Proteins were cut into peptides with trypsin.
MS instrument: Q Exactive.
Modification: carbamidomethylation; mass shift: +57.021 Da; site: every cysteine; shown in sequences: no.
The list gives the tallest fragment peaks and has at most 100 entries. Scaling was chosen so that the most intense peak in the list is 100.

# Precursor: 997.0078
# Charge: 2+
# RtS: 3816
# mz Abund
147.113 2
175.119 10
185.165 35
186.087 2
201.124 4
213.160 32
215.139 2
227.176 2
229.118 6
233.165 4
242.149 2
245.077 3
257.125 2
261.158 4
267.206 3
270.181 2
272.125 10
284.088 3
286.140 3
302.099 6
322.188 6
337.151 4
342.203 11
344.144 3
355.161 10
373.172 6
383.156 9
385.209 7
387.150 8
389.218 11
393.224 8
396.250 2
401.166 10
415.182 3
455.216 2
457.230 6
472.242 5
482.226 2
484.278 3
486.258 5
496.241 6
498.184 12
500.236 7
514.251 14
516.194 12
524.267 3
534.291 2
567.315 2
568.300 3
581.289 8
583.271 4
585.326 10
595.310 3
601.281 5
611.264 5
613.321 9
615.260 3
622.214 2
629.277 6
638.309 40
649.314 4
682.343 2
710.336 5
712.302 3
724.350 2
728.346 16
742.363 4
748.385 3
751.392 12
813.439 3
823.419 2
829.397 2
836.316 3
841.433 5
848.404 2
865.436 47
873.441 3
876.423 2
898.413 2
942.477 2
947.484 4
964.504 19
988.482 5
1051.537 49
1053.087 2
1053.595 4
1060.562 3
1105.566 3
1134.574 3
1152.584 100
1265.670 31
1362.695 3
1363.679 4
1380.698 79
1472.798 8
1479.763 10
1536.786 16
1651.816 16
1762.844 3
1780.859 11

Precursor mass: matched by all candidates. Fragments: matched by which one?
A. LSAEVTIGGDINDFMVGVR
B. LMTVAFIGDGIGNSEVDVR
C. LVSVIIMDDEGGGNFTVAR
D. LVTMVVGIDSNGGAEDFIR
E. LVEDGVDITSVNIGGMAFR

E = LVEDGVDITSVNIGGMAFR. Matched ions (b and y): 4 for A, 3 for B, 3 for C, 3 for D and 25 for E.

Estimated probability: 0.99
What each peak is:
175.119 → y(1)
185.165 → a(2)
201.124 → int(VE-28)
213.160 → b(2)
215.139 → int(IT)
229.118 → int(VE)
245.077 → int(ED)
272.125 → int(DGV)
284.088 → int(EDG-18)
302.099 → int(EDG)
322.188 → y(2)
342.203 → b(3)
344.144 → int(VED)
385.209 → int(GVDI)
387.150 → int(DGVD)
393.224 → y(3)
401.166 → int(VEDG)
457.230 → b(4)
486.258 → a(5)
496.241 → b(5)-18
514.251 → b(5)
524.267 → y(4)
581.289 → y(5)
585.326 → a(6)
595.310 → b(6)-18
613.321 → b(6)
638.309 → y(6)
682.343 → y(13)-17^2
710.336 → b(7)-18
728.346 → b(7)
751.392 → y(7)
813.439 → a(8)
823.419 → b(8)-18
841.433 → b(8)
848.404 → y(8)-17
865.436 → y(8)
942.477 → b(9)
947.484 → y(9)-17
964.504 → y(9)
1051.537 → y(10)
1134.574 → y(11)-18
1152.584 → y(11)
1265.670 → y(12)
1362.695 → y(13)-18
1363.679 → y(13)-17
1380.698 → y(13)
1479.763 → y(14)
1536.786 → y(15)
1651.816 → y(16)
1762.844 → y(17)-18
1780.859 → y(17)